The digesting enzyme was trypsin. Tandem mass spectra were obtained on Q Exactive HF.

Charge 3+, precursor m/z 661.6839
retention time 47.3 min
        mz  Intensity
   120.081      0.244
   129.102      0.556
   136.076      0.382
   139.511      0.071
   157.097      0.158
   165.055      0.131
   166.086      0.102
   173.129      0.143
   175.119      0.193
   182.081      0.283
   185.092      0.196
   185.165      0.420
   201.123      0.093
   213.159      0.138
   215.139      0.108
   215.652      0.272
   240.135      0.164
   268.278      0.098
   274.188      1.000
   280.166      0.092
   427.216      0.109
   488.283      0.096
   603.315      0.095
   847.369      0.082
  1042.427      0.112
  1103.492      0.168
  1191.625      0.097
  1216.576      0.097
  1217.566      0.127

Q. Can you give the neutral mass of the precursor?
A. Result 1982.030 Da; calc: (m/z − 1.00728) × 3.

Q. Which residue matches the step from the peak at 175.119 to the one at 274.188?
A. The difference is 99.069, which corresponds to valine (V), residue mass 99.068.

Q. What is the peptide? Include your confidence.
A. IVPSLEKLQQDEDVDVR [99%]

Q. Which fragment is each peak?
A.
175.12  y1
274.19  y2
488.28  y4
603.32  y5
847.37  y7
1103.49  y9
1216.58  y10
213.16  b2
185.17  a2
427.22  PSLE internal

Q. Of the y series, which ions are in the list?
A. y1, y2, y4, y5, y7, y9 and y10.

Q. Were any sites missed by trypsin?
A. Missed cleavage count: 1; located after K7.

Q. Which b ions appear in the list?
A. b2.